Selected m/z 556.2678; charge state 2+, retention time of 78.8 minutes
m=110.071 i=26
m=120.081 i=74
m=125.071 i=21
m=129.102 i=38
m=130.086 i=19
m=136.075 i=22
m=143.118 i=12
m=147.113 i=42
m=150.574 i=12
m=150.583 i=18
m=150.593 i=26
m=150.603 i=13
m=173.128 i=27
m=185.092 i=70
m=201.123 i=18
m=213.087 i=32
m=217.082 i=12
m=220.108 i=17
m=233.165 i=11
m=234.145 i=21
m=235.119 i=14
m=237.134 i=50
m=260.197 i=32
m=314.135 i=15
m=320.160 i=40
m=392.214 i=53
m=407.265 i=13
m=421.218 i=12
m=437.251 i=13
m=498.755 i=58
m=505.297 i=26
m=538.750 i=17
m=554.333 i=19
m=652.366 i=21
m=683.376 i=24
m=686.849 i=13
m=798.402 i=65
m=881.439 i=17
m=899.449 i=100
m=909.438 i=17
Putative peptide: DPTDEFFLK [99%]
Elemental formula: C52H74N10O17 | Calculated mass: 1110.5233 Da | Intensity explained: 55% | Cleavages seen: 8 of 8 | From protein: Collagen alpha-3(VI) chain (COL6A3, P12111) | Taxon: Homo sapiens | Measured neutral mass: 1110.521 Da | Termini: one end was not made by the enzyme
Labelled peaks: 899.449 -> y7, 120.081 -> F immonium, 185.092 -> a2, 798.402 -> y6, 498.755 -> y8++, 147.113 -> y1, 129.102 -> y1-H2O, 213.087 -> b2, 260.197 -> y2, 683.376 -> y5, 554.333 -> y4, 130.086 -> y1-NH3, 881.439 -> y7-H2O, 314.135 -> b3, 407.265 -> y3, 217.082 -> int(TD)

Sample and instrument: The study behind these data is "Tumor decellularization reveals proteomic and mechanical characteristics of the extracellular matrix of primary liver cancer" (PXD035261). Sample species: Homo sapiens. The study characterizes the extracellular matrix of primary liver cancers (hepatocellular carcinoma and cholangiocarcinoma) by decellularizing tumor and adjacent liver tissue and profiling the matrix proteome, alongside mechanical testing. Tumor and adjacent non-tumor matrix scaffolds from patients were analyzed by label-free proteomics, some with repeat injections. The enzyme used for digestion was trypsin. MS/MS on Orbitrap Fusion Lumos, fragmentation by HCD.